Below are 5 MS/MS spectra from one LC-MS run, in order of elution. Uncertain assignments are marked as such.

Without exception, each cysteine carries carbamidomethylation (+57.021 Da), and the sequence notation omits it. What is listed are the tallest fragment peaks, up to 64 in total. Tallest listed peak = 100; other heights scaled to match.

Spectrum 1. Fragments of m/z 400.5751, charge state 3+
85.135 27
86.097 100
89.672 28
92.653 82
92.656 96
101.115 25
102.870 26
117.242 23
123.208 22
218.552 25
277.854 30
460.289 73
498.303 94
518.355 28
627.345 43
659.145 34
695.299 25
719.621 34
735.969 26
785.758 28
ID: RLLDELTLAR 0.90
Assignments: {"y4": 460.289, "b4": 498.303, "b5": 627.345, "imm L/I": 86.097}

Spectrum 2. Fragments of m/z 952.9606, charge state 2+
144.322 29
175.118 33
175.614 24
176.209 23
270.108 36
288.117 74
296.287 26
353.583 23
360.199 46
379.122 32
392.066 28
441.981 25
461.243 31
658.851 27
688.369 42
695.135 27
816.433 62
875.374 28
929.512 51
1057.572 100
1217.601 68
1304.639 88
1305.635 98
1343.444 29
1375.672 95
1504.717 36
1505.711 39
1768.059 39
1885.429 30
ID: DATLEASCGALQNLTANR 0.99
Assignments: {"y1": 175.118, "y3": 360.199, "y4": 461.243, "y6": 688.369, "y7": 816.433, "y8": 929.512, "y10": 1057.572, "y11": 1217.601, "y12": 1304.639, "y13": 1375.672, "y14": 1504.717, "b3": 288.117, "b3-H2O": 270.108, "y12 iso1": 1305.635, "y14 iso1": 1505.711}

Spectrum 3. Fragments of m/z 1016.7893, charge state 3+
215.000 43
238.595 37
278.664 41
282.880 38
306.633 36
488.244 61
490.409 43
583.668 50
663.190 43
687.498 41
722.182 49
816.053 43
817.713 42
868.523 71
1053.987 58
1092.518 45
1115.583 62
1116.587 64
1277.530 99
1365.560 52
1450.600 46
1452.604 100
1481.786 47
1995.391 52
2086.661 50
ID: CCGDNDPIDVCEIGTQVCSPGQVIQVK 0.60
Assignments: {"y8": 868.523, "y10": 1115.583, "b6": 722.182, "y10 iso1": 1116.587}

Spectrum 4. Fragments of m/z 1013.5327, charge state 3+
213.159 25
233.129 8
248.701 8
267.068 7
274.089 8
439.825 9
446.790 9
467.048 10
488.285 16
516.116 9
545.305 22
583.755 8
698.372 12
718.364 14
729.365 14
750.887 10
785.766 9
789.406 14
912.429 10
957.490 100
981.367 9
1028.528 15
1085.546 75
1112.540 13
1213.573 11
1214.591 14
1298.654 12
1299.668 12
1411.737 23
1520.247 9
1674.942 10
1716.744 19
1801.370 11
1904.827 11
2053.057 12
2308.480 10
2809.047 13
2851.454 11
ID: KPETELPTSNFNVAVLNVGAPAAGMNAAVR 0.90
Assignments: {"y7": 718.364, "y8": 789.406, "y10": 957.490, "y11": 1028.528, "y12": 1085.546, "y14": 1298.654, "y15": 1411.737, "b6": 698.372, "b13++": 729.365, "internal VL": 213.159, "y14 iso1": 1299.668}

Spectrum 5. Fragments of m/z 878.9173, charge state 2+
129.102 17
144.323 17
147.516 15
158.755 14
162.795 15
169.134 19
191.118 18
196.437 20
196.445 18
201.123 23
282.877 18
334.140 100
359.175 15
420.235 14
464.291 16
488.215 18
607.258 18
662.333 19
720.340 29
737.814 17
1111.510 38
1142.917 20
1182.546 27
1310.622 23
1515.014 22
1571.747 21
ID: FADLGAAYEVLSDEEK 0.90
Assignments: {"y5": 607.258, "y6": 720.340, "y9": 1111.510, "y10": 1182.546, "y12": 1310.622, "b3": 334.140, "y1-H2O": 129.102, "a2": 191.118, "internal LS": 201.123}

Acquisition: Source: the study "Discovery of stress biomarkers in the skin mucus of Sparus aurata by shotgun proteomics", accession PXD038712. Source species: Sparus aurata. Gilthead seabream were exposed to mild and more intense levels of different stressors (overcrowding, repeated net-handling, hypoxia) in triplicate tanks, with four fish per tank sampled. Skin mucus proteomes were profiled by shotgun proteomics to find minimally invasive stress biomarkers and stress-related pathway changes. Protein cleavage by trypsin. The experiment used Q Exactive as its mass spectrometer.